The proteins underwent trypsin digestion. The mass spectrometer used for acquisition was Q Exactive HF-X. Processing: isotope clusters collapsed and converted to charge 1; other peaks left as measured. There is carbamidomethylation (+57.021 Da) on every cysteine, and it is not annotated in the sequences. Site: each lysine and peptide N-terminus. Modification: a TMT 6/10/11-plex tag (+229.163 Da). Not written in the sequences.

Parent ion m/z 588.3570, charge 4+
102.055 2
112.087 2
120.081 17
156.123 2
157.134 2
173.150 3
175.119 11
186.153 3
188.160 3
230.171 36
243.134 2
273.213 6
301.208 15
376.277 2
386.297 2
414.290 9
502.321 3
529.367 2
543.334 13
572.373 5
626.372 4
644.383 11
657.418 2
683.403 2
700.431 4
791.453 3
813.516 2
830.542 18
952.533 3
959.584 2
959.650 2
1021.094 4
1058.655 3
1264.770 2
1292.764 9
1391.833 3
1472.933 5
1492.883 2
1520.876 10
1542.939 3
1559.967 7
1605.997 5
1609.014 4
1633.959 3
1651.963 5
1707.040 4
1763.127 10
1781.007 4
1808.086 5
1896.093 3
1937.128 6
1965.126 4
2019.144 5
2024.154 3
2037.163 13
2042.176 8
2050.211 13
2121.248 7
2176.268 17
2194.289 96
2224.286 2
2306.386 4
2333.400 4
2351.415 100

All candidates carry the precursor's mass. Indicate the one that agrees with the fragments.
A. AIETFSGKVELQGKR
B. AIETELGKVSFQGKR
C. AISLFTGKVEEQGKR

Final answer: A, AIETFSGKVELQGKR.

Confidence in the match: 99%
Peak assignments:
175.119: y1+
830.542: y5+
959.584: y6+
1058.655: y7+
1472.933: y9+
1559.967: y10+
1707.040: y11+
1808.086: y12+
1937.128: y13+
2050.211: y14+
301.208: b1+
414.290: b2+
543.334: b3+
644.383: b4+
791.453: b5+
1292.764: b8+
1391.833: b9+
1520.876: b10+
1633.959: b11+
572.373: y3-NH3+
700.431: y4-NH3+
813.516: y5-NH3+
1542.939: y10-NH3+
626.372: b4-H2O+
273.213: a1+
386.297: a2+
1264.770: a8+
1492.883: a10+
502.321: internal SGK
102.055: imm(E)
112.087: imm(R-NH3)
120.081: imm(F)
230.171: cleaved tag